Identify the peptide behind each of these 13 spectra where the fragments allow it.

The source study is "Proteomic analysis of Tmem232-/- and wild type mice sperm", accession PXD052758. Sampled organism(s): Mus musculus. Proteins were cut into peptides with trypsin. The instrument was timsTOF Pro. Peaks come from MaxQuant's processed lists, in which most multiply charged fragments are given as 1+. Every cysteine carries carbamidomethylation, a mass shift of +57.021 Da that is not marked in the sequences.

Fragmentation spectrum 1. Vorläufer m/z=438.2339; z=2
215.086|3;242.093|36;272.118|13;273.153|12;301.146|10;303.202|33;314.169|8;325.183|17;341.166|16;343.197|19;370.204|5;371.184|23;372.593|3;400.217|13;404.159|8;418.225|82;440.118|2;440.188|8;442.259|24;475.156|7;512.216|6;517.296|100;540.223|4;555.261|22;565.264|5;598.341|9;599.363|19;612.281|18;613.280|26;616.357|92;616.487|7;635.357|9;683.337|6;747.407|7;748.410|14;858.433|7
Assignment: QMVVDGVK - high, 99%
Calculated mass: 874.4582 Da
Error: -5.7 ppm
Protein: Creatine kinase B-type (Ckb, Q04447)
Protein positions: 351-358
Taxon: Mus musculus
Measured neutral mass: 874.453 Da
Cleavage: one end was not made by the enzyme
Peak identities: 242.093 b2-H2O+, 303.202 y3+, 314.169 int(VVD), 341.166 b3-H2O+, 400.217 y4-H2O+, 418.225 y4+, 517.296 y5+, 555.261 b5-H2O+, 612.281 b6-H2O+, 616.357 y6+, 747.407 y7+

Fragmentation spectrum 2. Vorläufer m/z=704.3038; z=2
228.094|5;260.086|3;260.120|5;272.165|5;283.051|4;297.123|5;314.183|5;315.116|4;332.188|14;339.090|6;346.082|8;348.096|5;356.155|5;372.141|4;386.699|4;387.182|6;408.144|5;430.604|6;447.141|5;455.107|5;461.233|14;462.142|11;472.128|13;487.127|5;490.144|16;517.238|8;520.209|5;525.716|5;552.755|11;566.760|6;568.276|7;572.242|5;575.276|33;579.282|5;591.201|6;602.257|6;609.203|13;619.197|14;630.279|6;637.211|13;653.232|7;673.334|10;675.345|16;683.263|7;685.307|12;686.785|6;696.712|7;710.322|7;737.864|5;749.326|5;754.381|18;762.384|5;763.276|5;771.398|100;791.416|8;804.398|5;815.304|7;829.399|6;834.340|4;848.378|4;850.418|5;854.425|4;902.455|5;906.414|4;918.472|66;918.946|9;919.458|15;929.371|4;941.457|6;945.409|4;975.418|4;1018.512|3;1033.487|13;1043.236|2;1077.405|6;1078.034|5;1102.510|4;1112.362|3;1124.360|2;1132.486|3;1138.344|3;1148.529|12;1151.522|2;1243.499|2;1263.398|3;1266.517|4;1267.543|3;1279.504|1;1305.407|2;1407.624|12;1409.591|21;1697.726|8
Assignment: SGDN[Deamidated]DFPVNEQGK - high, 99%
Calculated mass: 1406.5950 Da
Error: -1.4 ppm
Protein: Aldo-keto reductase family 1 member C13 (Akr1c13, Q8VC28)
Protein positions: 124-136
Taxon: Mus musculus
Measured neutral mass: 1406.593 Da
Peak identities: 260.086 b3+, 314.183 y3-H2O+, 332.188 y3+, 461.233 y4+, 462.142 a5+, 472.128 b5-H2O+, 490.144 b5+, 575.276 y5+, 619.197 b6-H2O+, 637.211 b6+, 754.381 y7-NH3+, 771.398 y7+, 918.472 y8+, 929.371 b9-H2O+, 1033.487 y9+, 1148.529 y10+, 1243.499 b12-H2O+

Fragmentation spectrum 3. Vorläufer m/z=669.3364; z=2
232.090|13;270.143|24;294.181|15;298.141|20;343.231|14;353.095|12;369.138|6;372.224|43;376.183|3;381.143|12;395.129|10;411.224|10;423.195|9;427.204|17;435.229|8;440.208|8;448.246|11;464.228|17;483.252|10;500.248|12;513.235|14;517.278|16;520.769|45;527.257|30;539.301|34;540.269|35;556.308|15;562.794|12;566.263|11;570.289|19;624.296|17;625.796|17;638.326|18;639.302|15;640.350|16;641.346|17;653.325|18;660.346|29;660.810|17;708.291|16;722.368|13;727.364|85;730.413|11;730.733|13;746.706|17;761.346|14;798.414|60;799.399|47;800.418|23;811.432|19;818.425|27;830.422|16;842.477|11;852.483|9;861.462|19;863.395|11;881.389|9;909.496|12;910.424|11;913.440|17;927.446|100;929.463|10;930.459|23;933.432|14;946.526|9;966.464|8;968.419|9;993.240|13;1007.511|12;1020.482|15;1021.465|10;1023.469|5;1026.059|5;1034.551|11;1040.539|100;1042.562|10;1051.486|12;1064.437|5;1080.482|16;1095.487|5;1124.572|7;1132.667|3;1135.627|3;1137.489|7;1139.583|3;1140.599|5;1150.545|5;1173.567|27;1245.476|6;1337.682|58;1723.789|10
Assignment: [Delta:H(2)C(2)]-DGVIEASINHEK - medium, 75%
Measured neutral mass: 1336.658 Da
Peak identities: 270.143 a3+, 298.141 b3+, 411.224 b4+, 464.228 y8++, 520.769 y9++, 527.257 y4+, 540.269 b5+, 640.350 y5+, 660.346 p-H2O++, 727.364 y6+, 798.414 y7+, 811.432 b8+, 910.424 y8-NH3+, 927.446 y8+, 1040.539 y9+, 1139.583 y10+, 1173.567 b11-H2O+

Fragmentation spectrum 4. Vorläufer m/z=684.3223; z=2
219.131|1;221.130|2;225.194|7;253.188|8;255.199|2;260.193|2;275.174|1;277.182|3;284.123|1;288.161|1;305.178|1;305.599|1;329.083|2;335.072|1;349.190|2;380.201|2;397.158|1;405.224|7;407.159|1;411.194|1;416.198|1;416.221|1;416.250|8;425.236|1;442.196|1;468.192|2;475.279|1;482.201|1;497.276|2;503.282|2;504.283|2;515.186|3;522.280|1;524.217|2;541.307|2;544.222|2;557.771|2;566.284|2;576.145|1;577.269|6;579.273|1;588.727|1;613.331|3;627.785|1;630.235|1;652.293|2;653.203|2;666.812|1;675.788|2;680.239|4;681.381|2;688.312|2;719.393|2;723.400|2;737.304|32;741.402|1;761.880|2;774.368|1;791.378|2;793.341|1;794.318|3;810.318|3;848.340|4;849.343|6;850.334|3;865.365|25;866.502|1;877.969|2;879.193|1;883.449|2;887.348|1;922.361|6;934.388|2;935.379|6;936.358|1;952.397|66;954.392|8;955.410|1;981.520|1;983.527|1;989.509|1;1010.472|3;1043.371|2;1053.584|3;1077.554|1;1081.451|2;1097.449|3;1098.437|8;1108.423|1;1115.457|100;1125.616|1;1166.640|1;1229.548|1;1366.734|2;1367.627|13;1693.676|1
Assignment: [Delta:H(2)C(2)]-ILYSQCGDVMR - medium, 80%
Measured neutral mass: 1366.630 Da
Peak identities: 225.194 a2+, 253.188 b2+, 405.224 y3+, 416.250 b3+, 468.192 y8-NH3++, 503.282 b4+, 577.269 y5+, 613.331 b5-H2O+, 737.304 y6+, 791.378 b6+, 848.340 y7-NH3+, 865.365 y7+, 934.388 y8-H2O+, 935.379 y8-NH3+, 952.397 y8+, 1097.449 y9-H2O+, 1098.437 y9-NH3+, 1115.457 y9+, 1367.627 p+

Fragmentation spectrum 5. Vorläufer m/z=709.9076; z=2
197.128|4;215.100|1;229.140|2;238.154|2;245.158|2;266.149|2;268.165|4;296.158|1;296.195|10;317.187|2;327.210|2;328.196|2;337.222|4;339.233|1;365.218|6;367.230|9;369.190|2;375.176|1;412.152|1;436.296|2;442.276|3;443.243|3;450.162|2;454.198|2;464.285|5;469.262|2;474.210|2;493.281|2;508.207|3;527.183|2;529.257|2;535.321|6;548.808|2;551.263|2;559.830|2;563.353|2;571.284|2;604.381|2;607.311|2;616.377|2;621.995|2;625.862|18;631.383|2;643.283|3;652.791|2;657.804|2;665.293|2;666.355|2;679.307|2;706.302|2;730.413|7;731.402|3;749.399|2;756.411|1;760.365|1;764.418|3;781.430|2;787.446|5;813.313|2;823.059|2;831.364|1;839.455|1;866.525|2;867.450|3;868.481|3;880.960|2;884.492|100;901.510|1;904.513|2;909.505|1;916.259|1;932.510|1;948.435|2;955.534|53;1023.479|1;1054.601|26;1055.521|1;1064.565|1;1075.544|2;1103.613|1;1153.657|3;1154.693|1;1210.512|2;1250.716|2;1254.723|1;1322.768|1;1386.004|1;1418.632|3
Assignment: PAPVVAPGNQVTLR - high, 99%
Calculated mass: 1417.8041 Da
Error: -2.5 ppm
Protein: Procollagen C-endopeptidase enhancer 1 (Pcolce, Q61398)
Protein positions: 116-129
Taxon: Mus musculus
Measured neutral mass: 1417.801 Da
Peak identities: 197.128 int(PV), 238.154 a3+, 266.149 b3+, 268.165 int(APV), 296.195 int(PVV), 337.222 a4+, 365.218 b4+, 367.230 int(APVV), 464.285 b5+, 469.262 y9-H2O++, 535.321 b6+, 616.377 y5+, 625.862 y12++, 730.413 y6+, 787.446 y7+, 884.492 y8+, 955.534 y9+, 1054.601 y10+, 1153.657 y11+, 1250.716 y12+

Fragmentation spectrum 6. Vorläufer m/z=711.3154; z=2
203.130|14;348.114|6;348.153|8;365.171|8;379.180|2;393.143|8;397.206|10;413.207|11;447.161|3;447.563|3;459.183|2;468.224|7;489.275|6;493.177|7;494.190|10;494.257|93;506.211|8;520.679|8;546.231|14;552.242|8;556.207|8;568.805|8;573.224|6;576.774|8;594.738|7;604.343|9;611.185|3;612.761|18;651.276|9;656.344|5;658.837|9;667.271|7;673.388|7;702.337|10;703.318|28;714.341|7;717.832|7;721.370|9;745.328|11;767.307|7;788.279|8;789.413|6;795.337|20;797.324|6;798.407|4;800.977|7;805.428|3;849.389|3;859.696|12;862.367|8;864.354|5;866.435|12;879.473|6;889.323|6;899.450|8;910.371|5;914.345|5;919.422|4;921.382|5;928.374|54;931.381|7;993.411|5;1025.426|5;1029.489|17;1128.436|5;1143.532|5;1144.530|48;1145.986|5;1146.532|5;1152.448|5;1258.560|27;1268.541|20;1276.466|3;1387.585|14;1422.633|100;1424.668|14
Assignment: YNN[Deamidated]YKEDPYSK - low, 60% / YN[Deamidated]NYKEDPYSK - low, 40%
Protein: Phospholipase B-like 1 (Plbd1, Q8VCI0)
Protein positions: 457-467
Taxon: Mus musculus
Measured neutral mass: 1420.616 Da
Peak identities, taking the likeliest candidate: 393.143 b3+, 397.206 y3+, 494.257 y4+, 556.207 b4+, 594.738 b9++, 667.271 b5-NH3+, 795.337 b6-H2O+, 849.389 y7-NH3+, 866.435 y7+, 910.371 b7-H2O+, 928.374 b7+, 1025.426 b8+, 1029.489 y8+, 1144.530 y9+, 1258.560 y10+

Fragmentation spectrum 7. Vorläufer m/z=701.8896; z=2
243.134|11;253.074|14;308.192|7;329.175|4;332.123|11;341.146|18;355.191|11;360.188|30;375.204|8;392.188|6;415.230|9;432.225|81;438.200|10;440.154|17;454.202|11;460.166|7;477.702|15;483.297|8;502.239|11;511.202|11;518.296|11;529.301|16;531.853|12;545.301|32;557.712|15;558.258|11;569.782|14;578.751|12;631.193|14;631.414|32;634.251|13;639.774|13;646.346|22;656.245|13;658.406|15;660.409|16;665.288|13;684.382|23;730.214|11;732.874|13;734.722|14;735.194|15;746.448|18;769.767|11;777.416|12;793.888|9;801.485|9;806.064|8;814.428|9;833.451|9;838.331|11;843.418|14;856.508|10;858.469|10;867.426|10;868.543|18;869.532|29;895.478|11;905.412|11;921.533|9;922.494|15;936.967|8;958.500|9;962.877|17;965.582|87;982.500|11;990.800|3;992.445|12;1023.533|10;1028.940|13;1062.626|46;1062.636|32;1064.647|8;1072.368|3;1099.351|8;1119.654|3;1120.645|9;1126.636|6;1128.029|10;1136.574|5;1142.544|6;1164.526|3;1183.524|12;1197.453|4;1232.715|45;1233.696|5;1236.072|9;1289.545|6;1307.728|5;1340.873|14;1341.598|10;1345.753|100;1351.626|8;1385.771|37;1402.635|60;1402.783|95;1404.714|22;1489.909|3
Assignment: GP[Oxidation]P[Oxidation]GPPPLILPGMK - fairly high, 90%
Calculated mass: 1401.7690 Da
Error: -3.1 ppm
Protein: Collagen alpha-2(IV) chain (Col4a2, P08122)
Protein positions: 969-982
Taxon: Mus musculus
Measured neutral mass: 1401.765 Da
Peak identities: 341.146 b4+, 432.225 y4+, 438.200 b5+, 483.297 y9++, 545.301 y5+, 631.414 int(PPPLIL), 658.406 y6+, 858.469 b9+, 868.543 y8+, 965.582 y9+, 1062.636 y10+, 1119.654 y11+, 1232.715 y12+, 1345.753 y13+, 1402.783 p+

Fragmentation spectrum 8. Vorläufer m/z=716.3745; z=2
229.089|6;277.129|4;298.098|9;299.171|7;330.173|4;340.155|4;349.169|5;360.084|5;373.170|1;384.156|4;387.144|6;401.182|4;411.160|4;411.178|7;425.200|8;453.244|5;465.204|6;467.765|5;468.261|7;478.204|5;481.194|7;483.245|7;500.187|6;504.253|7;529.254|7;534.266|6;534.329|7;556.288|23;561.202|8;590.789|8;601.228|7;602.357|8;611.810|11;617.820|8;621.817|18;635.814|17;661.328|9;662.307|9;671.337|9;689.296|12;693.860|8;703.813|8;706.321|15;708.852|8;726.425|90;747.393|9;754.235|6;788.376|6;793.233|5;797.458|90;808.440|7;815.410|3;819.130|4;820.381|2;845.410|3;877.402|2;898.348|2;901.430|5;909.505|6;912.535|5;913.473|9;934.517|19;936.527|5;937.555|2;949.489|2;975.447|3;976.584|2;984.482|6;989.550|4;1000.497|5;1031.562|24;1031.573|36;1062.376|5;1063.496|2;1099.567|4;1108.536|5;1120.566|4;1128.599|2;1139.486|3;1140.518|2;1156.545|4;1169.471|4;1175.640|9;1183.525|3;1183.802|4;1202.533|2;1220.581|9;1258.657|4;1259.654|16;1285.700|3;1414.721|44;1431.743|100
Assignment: TANNPHAPQNIVR - fairly high, 85%
Calculated mass: 1430.7379 Da
Error: -2.4 ppm
Protein: Dynein axonemal intermediate chain 1 (Dnai1, Q8C0M8)
Protein positions: 64-76
Taxon: Mus musculus
Measured neutral mass: 1430.734 Da
Cleavage: one end was not made by the enzyme
Peak identities: 384.156 b4-NH3+, 401.182 b4+, 453.244 int(PQNI), 467.765 y8++, 621.817 y11-NH3++, 689.296 b7-NH3+, 706.321 b7+, 726.425 y6+, 797.458 y7+, 934.517 y8+, 1031.573 y9+, 1128.599 y10-NH3+, 1259.654 y11+, 1431.743 p+

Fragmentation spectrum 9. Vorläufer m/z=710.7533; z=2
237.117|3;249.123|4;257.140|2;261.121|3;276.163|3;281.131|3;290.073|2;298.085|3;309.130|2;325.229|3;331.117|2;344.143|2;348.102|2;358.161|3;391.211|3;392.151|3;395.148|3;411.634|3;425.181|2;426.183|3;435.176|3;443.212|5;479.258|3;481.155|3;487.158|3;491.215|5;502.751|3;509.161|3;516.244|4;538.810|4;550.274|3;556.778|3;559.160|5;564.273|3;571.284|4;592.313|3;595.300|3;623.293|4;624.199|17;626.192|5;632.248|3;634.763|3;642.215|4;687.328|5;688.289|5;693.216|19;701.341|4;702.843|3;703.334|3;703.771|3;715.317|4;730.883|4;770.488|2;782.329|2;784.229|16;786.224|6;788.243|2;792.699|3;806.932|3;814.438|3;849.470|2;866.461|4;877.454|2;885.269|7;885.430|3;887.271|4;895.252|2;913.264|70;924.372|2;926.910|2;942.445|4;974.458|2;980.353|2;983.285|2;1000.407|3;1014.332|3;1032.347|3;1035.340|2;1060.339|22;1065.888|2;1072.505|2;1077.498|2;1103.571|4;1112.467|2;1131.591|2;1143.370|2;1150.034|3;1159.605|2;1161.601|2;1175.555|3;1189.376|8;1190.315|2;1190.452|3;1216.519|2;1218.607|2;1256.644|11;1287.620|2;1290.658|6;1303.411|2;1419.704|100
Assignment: M[Oxidation]T[Dehydrated]DYDCEFENV - low, 45% / M[Oxidation]TD[Dehydrated]YDCEFENV - very low, 30% / M[Oxidation]TDYD[Dehydrated]CEFENV - very low, 15%
Protein: Dermatopontin (Dpt, Q9QZZ6)
Protein positions: 191-201
Taxon: Mus musculus
Measured neutral mass: 1419.492 Da
Peak identities, taking the likeliest candidate: 344.143 y3-NH3+, 491.215 y4-NH3+, 509.161 b4+, 624.199 b5+, 784.229 b6+, 885.269 a7+, 895.252 b7-H2O+, 913.264 b7+, 1032.347 a8+, 1060.339 b8+, 1189.376 b9+, 1190.452 y9+, 1303.411 b10+

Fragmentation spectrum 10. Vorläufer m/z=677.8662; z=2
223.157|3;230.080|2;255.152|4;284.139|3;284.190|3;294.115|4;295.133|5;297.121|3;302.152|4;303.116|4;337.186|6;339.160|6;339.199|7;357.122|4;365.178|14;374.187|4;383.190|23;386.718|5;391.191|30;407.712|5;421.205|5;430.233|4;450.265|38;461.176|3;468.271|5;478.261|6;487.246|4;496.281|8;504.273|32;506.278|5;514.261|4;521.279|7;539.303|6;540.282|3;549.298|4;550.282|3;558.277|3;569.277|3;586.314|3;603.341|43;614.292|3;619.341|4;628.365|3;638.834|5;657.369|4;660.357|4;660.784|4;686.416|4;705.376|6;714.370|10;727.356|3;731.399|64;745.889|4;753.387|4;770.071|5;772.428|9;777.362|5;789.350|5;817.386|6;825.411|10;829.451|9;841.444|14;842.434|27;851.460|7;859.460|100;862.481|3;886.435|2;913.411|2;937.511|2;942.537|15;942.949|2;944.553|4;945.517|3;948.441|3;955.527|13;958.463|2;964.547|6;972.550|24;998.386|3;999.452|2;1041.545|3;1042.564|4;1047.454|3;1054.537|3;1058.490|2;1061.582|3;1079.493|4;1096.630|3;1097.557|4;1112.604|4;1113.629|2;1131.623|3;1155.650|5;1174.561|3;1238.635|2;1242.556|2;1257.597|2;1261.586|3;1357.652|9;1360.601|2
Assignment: ELGT[Dehydrated]IQQVISER - medium, 70% / E[Dehydrated]LGTIQQVISER - very low, 20%
Protein: Collagen alpha-3(VI) chain (Col6a3, E9PWQ3)
Protein positions: 1190-1201
Taxon: Mus musculus
Measured neutral mass: 1353.718 Da
Peak identities, taking the likeliest candidate: 365.178 b4-H2O+, 383.190 b4+, 391.191 y3+, 430.233 y7++, 478.261 b5-H2O+, 487.246 y4-NH3+, 496.281 b5+, 504.273 y4+, 586.314 y5-NH3+, 603.341 y5+, 714.370 y6-NH3+, 731.399 y6+, 841.444 y7-H2O+, 842.434 y7-NH3+, 851.460 b8+, 859.460 y7+, 955.527 y8-NH3+, 964.547 b9+, 972.550 y8+, 1112.604 y10+

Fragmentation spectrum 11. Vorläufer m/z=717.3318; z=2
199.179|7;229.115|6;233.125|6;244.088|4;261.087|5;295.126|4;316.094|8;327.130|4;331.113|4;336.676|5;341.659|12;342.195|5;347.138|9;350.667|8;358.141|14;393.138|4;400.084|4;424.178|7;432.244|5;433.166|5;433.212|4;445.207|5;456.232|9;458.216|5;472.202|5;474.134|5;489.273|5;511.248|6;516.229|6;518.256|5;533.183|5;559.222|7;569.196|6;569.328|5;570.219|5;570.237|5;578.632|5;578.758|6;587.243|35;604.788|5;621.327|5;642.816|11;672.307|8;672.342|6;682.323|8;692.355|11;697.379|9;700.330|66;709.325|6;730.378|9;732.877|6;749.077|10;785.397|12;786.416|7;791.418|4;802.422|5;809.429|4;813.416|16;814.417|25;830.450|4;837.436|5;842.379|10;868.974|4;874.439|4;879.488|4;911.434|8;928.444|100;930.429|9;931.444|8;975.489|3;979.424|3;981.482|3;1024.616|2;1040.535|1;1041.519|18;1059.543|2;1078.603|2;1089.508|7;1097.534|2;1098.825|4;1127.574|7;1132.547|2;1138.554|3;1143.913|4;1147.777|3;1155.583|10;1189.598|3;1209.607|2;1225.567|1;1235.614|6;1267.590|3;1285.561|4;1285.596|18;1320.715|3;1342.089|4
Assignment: M[Oxidation]LD[Dehydrated]QTLLDLNEM - medium, 80% / M[Oxidation]LDQT[Dehydrated]LLDLNEM - very low, 10%
Measured neutral mass: 1432.649 Da
Peak identities, taking the likeliest candidate: 261.087 y2-H2O+, 327.130 int(D[Dehydrated]QT), 358.141 b3+, 393.138 y3+, 472.202 int(DLNE), 570.219 b5-NH3+, 587.243 b5+, 682.323 b6-H2O+, 700.330 b6+, 813.416 b7+, 911.434 b8-NH3+, 928.444 b8+, 931.444 y8-NH3+, 1041.519 b9+, 1127.574 a10+, 1138.554 b10-NH3+, 1155.583 b10+, 1267.590 b11-NH3+

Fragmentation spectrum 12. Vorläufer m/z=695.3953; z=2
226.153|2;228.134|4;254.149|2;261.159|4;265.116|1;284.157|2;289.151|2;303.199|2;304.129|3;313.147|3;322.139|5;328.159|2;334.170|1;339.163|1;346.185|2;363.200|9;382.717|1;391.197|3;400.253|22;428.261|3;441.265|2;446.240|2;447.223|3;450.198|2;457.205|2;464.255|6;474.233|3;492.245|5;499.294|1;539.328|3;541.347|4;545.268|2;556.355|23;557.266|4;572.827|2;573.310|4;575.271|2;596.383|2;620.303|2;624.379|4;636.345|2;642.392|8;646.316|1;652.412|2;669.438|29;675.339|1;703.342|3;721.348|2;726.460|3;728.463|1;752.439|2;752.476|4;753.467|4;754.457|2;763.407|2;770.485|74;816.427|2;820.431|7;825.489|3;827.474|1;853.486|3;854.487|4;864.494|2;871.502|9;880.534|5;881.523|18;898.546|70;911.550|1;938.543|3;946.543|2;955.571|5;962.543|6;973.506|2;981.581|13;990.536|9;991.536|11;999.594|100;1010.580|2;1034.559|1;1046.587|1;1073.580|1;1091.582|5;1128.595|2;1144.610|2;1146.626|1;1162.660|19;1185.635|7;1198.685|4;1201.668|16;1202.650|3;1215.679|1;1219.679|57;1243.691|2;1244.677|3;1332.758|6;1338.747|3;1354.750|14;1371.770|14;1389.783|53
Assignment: GLGYTQTLRPGVK - high, 99%
Calculated mass: 1388.7776 Da
Error: -1.1 ppm
Protein: Non-selective voltage-gated ion channel VDAC3 (Vdac3, Q60931)
Protein positions: 244-256
Taxon: Mus musculus
Measured neutral mass: 1388.776 Da
Cleavage: one end was not made by the enzyme
Peak identities: 228.134 b3+, 254.149 int(PGV), 265.116 int(YT), 303.199 y3+, 304.129 int(GYT-H2O), 322.139 int(GYT), 363.200 a4+, 391.197 b4+, 400.253 y4+, 441.265 y8-NH3++, 450.198 int(GYTQ), 474.233 b5-H2O+, 492.245 b5+, 539.328 y5-NH3+, 556.355 y5+, 572.827 y10-H2O++, 620.303 b6+, 652.412 y6-NH3+, 669.438 y6+, 703.342 b7-H2O+, 721.348 b7+, 752.476 y7-H2O+, 753.467 y7-NH3+, 770.485 y7+, 816.427 b8-H2O+, 880.534 y8-H2O+, 881.523 y8-NH3+, 898.546 y8+, 962.543 a9+, 973.506 b9-NH3+, 981.581 y9-H2O+, 990.536 b9+, 999.594 y9+, 1144.610 b11+, 1162.660 y10+, 1201.668 y11-H2O+, 1202.650 y11-NH3+, 1215.679 a12+, 1219.679 y11+, 1243.691 b12+, 1332.758 y12+, 1389.783 p+

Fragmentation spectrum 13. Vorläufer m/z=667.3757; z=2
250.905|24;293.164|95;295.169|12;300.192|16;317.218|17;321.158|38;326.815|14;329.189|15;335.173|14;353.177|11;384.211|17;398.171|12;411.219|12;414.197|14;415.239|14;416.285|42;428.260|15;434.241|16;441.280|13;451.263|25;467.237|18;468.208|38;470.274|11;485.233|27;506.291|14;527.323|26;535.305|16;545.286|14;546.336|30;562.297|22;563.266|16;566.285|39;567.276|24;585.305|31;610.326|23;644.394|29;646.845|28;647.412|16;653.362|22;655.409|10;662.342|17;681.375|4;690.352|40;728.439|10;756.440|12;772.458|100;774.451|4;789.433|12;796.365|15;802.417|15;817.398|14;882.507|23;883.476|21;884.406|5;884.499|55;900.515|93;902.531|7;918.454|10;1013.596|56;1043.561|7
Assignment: [Delta:H(2)C(2)]-FFIQQVEVLGK - fairly high, 85%
Calculated mass: 1332.7442 Da
Error: -5.5 ppm
Protein: Zona pellucida-binding protein 1 (Zpbp, Q62522)
Protein positions: 268-278
Taxon: Mus musculus
Measured neutral mass: 1332.737 Da
Peak identities: 293.164 a2+, 300.192 y3-NH3+, 317.218 y3+, 321.158 b2+, 416.285 y4+, 434.241 b3+, 485.233 int(QQVE), 527.323 y5-H2O+, 545.286 b4-NH3+, 562.297 b4+, 644.394 y6+, 690.352 b5+, 772.458 y7+, 789.433 b6+, 882.507 y8-H2O+, 883.476 y8-NH3+, 900.515 y8+, 918.454 b7+, 1013.596 y9+